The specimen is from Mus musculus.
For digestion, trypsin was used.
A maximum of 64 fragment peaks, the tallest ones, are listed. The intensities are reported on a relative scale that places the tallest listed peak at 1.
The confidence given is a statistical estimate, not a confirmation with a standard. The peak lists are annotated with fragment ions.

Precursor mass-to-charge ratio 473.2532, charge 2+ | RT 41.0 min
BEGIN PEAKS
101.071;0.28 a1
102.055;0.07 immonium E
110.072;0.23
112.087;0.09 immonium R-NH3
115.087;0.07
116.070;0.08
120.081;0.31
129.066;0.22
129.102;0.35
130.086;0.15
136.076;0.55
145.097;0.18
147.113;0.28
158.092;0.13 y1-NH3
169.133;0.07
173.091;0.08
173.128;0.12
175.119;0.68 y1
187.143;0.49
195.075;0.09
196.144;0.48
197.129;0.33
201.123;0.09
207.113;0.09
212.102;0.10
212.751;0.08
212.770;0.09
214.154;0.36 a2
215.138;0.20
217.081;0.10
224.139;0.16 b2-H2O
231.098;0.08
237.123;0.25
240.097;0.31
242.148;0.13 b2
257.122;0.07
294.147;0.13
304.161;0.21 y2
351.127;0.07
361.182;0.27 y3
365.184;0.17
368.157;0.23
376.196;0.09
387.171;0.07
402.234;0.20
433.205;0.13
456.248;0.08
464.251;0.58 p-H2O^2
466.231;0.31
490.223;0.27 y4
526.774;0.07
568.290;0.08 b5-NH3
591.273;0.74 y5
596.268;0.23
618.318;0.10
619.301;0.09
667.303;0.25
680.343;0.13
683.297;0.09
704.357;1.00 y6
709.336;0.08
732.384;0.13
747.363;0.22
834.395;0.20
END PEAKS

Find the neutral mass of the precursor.
Neutral mass: 944.492 Da; formula: (m/z − 1.00728) × 2.

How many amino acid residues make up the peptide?
8 residues.

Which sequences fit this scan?
- QILTEGER (prob. 99%)

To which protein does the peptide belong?
Man(5)GlcNAc(2)-PP-dolichol translocation protein RFT1 (Rft1, Q8C3B8), residues 254 to 261.

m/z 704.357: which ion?
Ion: y6. m/z: 704.357. Corresponds to the last 6 residues (LTEGER), charge 1+.